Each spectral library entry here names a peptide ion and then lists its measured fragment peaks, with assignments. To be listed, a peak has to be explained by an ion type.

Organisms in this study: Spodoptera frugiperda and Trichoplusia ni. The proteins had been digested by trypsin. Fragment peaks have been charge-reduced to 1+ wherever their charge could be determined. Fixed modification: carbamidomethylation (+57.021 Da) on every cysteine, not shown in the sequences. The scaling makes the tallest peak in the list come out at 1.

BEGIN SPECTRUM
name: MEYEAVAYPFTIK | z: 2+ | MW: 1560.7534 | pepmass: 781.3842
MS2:
1009.571 | 0.21 <y9>
938.535 | 0.20 <y8>
839.465 | 0.37 <y7>
768.429 | 0.27 <y6>
605.365 | 1.00 <y5>
587.355 | 0.10 <y5-H2O>
459.262 | 0.12 <int(PFTI)>
424.153 | 0.16 <b3>
364.150 | 0.35 <int(YEA)>
361.244 | 0.22 <y3>
346.176 | 0.31 <int(PFT)>
328.166 | 0.30 <int(PFT-H2O)>
293.113 | 0.43 <int(EY)>
275.103 | 0.21 <int(EY-H2O)>
265.118 | 0.30 <int(EY-CO)>
261.090 | 0.95 <b2>
260.197 | 0.09 <y2>
245.128 | 0.12 <int(PF)>
233.095 | 0.57 <a2>
201.087 | 0.10 <int(EA)>
147.113 | 0.21 <y1>
136.076 | 0.73 <Y immonium>
130.086 | 0.10 <y1-NH3>
129.102 | 0.19 <y1-H2O>
120.081 | 0.69 <F immonium>
END SPECTRUM
Confidence: 99%

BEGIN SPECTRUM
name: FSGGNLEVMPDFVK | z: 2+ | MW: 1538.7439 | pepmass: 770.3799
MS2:
1077.565 | 0.08 <y9>
964.479 | 0.23 <y8>
835.438 | 0.22 <y7>
736.370 | 0.30 <y6>
605.330 | 0.73 <y5>
463.196 | 0.08 <b5>
459.224 | 0.17 <int(PDFV)>
446.167 | 0.17 <b5-NH3>
393.250 | 0.20 <y3>
360.156 | 0.41 <int(PDF)>
316.125 | 0.09 <int(SGGN)>
274.119 | 0.09 <b3-H2O>
246.181 | 0.09 <y2>
243.134 | 0.07 <int(LE)>
235.108 | 0.12 <b2>
229.094 | 0.13 <int(GGN)>
217.098 | 0.16 <b2-H2O>
213.087 | 0.17 <int(PD)>
207.113 | 0.27 <a2>
147.113 | 0.19 <y1>
130.086 | 0.10 <y1-NH3>
129.102 | 0.12 <y1-H2O>
120.081 | 1.00 <F immonium>
END SPECTRUM
Confidence: 99%